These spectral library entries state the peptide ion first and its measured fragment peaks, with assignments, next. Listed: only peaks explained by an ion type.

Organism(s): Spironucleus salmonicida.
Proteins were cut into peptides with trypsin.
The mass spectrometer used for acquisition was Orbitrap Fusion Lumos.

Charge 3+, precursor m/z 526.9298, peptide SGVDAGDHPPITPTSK
129.102|22% (y1-H2O)
145.060|14% (b2)
147.112|11% (y1)
199.107|12% (int(TP))
215.102|7% (int(VD))
216.133|11% (a3)
234.144|29% (y2)
244.128|10% (b3)
310.113|8% (int(GDH))
381.150|12% (int(AGDH))
414.233|9% (y4-H2O)
420.743|23% (y8^2)
432.244|37% (y4)
489.272|16% (y9^2)
533.291|13% (y5)
575.296|14% (y11^2)
610.814|42% (y12^2)
659.320|10% (y13-H2O^2)
659.821|15% (y13-NH3^2)
668.327|85% (y13^2)
717.861|12% (y14^2)
743.426|20% (y7)
746.371|11% (y15^2)
822.464|7% (y8-H2O)
840.479|100% (y8)
Probability correct: 99%

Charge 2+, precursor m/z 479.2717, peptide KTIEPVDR
169.133|2% (int(PV-CO))
175.119|30% (y1)
187.144|6% (int(TI-CO))
197.128|3% (int(PV))
212.139|7% (b2-H2O)
213.123|6% (b2-NH3)
215.138|5% (int(TI))
230.149|7% (b2)
243.133|2% (int(IE))
243.636|2% (y4^2)
273.118|5% (y2-NH3)
290.145|2% (y2)
312.154|3% (int(PVD))
325.223|2% (b3-H2O)
343.233|2% (b3)
344.180|2% (int(TIE))
389.213|1% (y3)
469.239|11% (y4-NH3)
470.267|15% (parent-H2O^2)
470.761|16% (parent-NH3^2)
472.275|5% (b4)
486.266|82% (y4)
597.297|6% (y5-H2O)
615.308|36% (y5)
728.392|80% (y6)
783.425|3% (b7)
811.428|14% (y7-H2O)
829.439|100% (y7)
Probability correct: 99%